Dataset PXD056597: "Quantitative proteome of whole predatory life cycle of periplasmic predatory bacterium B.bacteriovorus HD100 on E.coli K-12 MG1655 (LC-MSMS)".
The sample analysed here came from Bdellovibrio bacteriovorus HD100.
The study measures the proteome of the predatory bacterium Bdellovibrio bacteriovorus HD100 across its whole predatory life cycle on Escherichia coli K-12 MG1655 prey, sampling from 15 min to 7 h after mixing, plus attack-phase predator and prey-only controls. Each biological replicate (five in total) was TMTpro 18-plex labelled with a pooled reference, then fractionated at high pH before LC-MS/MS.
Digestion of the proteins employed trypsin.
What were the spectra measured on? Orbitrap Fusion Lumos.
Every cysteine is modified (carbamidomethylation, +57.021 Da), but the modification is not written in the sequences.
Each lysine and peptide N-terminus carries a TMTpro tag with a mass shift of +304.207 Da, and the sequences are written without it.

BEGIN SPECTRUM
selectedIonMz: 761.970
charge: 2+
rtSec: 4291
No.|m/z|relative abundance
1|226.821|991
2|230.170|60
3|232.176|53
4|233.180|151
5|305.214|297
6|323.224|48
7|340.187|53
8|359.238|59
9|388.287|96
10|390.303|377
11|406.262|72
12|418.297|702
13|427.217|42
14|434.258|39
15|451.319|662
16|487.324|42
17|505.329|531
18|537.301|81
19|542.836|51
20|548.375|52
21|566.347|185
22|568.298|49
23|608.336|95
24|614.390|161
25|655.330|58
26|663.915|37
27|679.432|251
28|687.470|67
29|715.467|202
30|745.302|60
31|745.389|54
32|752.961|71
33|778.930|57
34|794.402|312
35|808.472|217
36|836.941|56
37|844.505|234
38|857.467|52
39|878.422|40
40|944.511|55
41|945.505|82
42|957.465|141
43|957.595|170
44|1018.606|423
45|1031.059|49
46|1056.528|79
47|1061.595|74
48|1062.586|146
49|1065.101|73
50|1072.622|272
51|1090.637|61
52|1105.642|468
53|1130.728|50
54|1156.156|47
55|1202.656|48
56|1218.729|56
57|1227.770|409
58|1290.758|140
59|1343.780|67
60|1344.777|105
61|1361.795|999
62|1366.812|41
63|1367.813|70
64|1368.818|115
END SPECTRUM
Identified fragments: y1 at 451.319; y2 at 566.347; y3 at 679.432; y4 at 808.472; y6 at 1018.606; y7 at 1105.642; b1 at 418.297; b2 at 505.329; b4 at 715.467; b5 at 844.505; b6 at 957.595; b7 at 1072.622; b2-H2O at 487.324; a1 at 390.303; a4 at 687.470; precursor-H2O²⁺ at 752.961; PIE internal at 340.187; SPIE internal at 427.217; PIELD internal at 568.298; intact tag at 305.214
Best match: ISPIELDK
Confidence: high
Other possibilities: nothing close
Theoretical neutral mass: 1521.9263 Da; Intensity explained: 49%; Backbone bonds with an ion: 6 of 7; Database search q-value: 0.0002; Source protein: Uncharacterized protein (Bd2429, Q6MKG4); Location: 1120-1127; Organism: Bdellovibrio bacteriovorus; Observed mass: 1521.925 Da; Order not fixed by the main ion series: P3-I4
Apparently also in the isolation window: TMAADYVPPKIELAR/3 at m/z 761.77, with y3 at 359.238; b2 at 537.301; b3 at 608.336; b5 at 794.402; b6 at 957.465; b7 at 1056.528; y8 at 1227.770